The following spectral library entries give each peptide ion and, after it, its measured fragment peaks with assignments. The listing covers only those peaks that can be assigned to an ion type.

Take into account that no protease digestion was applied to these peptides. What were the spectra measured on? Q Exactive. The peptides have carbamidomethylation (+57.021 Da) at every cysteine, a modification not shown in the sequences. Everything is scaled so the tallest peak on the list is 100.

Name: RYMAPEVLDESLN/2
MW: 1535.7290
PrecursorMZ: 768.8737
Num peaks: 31
173.129 13 int(SL-CO)
199.108 4 int(PE-CO)
201.124 10 int(SL)
217.082 6 int(ES)
227.102 16 int(PE)
229.118 22 y2-NH3
245.077 18 int(DE)
246.145 16 y2
314.099 40 int(DES-H2O)
326.171 5 int(PEV)
332.109 14 int(DES)
424.210 15 b7++
451.212 5 b3
494.256 14 a4
522.250 36 b4
554.281 5 int(PEVLD)
720.349 5 a6
748.345 100 b6
819.416 20 a7
847.413 94 b7
932.505 27 a8
960.498 55 b8
1058.501 4 b9-NH3
1075.524 66 b9
1176.576 6 a10
1204.570 31 b10
1263.607 5 a11
1273.589 78 b11-H2O
1291.599 31 b11
1376.686 16 a12
1404.689 4 b12
Reliability: confident